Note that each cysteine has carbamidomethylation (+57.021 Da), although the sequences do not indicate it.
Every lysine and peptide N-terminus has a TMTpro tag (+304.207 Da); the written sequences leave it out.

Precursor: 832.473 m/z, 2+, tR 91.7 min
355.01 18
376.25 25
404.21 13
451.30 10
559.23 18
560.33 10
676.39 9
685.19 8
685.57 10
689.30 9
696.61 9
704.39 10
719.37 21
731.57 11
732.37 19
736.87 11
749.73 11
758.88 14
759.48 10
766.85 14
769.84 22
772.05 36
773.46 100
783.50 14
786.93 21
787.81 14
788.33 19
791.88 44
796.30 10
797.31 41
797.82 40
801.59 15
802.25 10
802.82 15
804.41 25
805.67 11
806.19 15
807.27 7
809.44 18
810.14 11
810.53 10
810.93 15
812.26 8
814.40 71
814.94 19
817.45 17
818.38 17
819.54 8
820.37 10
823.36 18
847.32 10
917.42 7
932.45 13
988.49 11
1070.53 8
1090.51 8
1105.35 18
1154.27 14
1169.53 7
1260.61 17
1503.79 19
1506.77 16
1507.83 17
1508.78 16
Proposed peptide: VGISGVDAMELLR, 90%
Mods: only the fixed ones
Elemental formula: C66[13C]7H127N17[15N]2O22S
Explained intensity: 13%
Cleavages seen: 4 of 12
Taxon: Streptomyces formicae
Measured neutral mass: 1662.931 Da
Residues whose order the peaks leave open: G2-I3, S4-V6, A8-R13
Identified fragments: 376.25: a1 | 404.21: b1 | 732.37: y6 | 817.45: b6 | 823.36: precursor-H2O²⁺ | 847.32: y7 | 932.45: b7 | 1090.51: y10 | 1260.61: y12

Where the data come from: The sample comes from Streptomyces formicae. The study examines how the formicamycin biosynthetic gene cluster in Streptomyces formicae is regulated by its pathway-specific regulators, including the redox-sensitive MarR-family repressor ForJ. Whole-cell proteomics compared wild type with a forJ deletion mutant grown on solid medium, using TMT16plex multiplexing with high-pH reversed-phase fractionation. Conditions of this sample: material: whole-cell biomass; medium: SFM agar; time: 5 days growth. The sample was digested using trypsin. These are CID spectra acquired on Orbitrap Eclipse. Fragments were measured at unit resolution, so match them within 0.5 m/z.